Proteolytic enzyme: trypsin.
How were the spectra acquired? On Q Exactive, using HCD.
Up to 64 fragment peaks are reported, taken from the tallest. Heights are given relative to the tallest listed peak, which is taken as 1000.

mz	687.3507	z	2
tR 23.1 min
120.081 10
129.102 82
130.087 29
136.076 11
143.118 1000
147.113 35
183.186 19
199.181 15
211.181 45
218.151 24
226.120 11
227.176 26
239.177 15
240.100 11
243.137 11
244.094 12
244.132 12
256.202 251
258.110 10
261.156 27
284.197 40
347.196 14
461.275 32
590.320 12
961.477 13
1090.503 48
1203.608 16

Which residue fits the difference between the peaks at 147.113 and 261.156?
The gap equals 114.043 and corresponds to asparagine (N), which has a residue mass of 114.043.

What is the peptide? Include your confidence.
(cam)-IIEDQQESLNK
Match confidence: 85%
Lower-ranked matches: none in contention

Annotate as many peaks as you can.
y1-18 129.102 | y1-17 130.087 | a1 143.118 | y1 147.113 | QE-18 internal 240.100 | IE internal 243.137 | DQ internal 244.094 | y2-17 244.132 | a2 256.202 | QE internal 258.110 | y2 261.156 | b2 284.197 | y4 461.275 | y5 590.320 | y8 961.477 | y9 1090.503 | y10 1203.608

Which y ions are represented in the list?
y1, y2, y4, y5, y8, y9 and y10.

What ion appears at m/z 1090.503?
m/z 1090.503: y9, the last 9 residues (EDQQESLNK), charge 1+.

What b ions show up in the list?
b2.

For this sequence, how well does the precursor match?
theoretical_mz=687.3490; error=+2.5 ppm.